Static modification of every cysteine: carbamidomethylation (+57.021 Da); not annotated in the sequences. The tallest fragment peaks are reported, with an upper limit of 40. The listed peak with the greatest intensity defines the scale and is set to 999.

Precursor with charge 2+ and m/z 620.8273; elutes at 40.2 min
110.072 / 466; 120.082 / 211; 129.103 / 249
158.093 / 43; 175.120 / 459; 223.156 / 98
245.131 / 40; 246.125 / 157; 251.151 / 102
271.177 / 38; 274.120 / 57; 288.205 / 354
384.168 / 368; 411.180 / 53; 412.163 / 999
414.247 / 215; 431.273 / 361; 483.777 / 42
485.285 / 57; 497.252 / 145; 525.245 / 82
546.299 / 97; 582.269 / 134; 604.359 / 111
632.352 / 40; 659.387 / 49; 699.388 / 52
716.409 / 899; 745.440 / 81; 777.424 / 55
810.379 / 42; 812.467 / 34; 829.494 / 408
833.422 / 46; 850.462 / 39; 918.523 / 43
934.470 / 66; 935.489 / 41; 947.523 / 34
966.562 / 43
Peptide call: [Gln->pyro-Glu]-QYHLGLDQKR (99%)
PTMs: cyclisation to pyroglutamate on the N-terminus
Chemical formula: C55H85N17O16
Cleavages seen: 7 of 9
Protein: Beta-glucuronidase (GUSB, P08236)
Annotated peaks: 110.072 (immonium H), 158.093 (y1-NH3), 175.120 (y1), 223.156 (int(HL-CO)), 251.151 (int(HL)), 384.168 (a3), 412.163 (b3), 414.247 (y3-NH3), 431.273 (y3), 483.777 (y8++), 497.252 (a4), 525.245 (b4), 546.299 (y4), 582.269 (b5), 659.387 (y5), 699.388 (y6-NH3), 716.409 (y6), 810.379 (b7), 812.467 (y7-NH3), 829.494 (y7), 966.562 (y8)

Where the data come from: Species: Homo sapiens. The technique used to fragment the peptides was HCD.